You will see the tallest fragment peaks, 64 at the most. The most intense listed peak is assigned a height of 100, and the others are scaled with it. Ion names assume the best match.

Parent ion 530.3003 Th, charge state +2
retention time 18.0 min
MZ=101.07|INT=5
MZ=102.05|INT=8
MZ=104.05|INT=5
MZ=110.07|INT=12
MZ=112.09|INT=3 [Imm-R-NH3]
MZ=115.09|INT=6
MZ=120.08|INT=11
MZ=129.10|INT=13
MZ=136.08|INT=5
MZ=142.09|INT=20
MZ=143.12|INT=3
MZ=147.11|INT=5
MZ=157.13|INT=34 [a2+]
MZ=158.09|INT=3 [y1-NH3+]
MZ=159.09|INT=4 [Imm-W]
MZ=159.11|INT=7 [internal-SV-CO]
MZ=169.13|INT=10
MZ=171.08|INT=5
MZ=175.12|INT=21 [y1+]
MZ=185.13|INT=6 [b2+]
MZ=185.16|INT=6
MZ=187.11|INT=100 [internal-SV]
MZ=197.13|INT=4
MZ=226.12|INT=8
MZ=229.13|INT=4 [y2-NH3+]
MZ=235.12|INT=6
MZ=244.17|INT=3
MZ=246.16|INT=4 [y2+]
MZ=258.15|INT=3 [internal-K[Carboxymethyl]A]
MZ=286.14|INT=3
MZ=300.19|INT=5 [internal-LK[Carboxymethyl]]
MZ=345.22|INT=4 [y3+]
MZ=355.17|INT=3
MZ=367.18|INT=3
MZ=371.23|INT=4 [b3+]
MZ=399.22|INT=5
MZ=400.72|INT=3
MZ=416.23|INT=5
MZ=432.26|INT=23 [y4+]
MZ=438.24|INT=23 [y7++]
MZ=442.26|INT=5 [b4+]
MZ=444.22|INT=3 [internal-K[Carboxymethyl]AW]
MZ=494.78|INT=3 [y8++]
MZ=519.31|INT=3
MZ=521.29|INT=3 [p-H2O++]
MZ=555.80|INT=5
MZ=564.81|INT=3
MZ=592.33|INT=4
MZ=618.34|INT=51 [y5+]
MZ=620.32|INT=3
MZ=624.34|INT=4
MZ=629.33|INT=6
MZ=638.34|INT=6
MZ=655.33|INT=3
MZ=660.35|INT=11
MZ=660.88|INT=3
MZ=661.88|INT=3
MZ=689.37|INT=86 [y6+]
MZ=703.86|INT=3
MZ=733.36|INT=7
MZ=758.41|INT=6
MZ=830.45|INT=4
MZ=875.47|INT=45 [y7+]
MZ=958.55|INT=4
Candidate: ALK[Carboxymethyl]AWSVAR
Probability correct: 0.75
Alternatives: something unlisted (prob. 0.25)

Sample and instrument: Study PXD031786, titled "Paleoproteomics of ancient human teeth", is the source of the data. The sample was taken from Homo sapiens. Experimental condition: material: ancient tooth. Digestion of the proteins employed trypsin. Instrument = Orbitrap Exploris 480.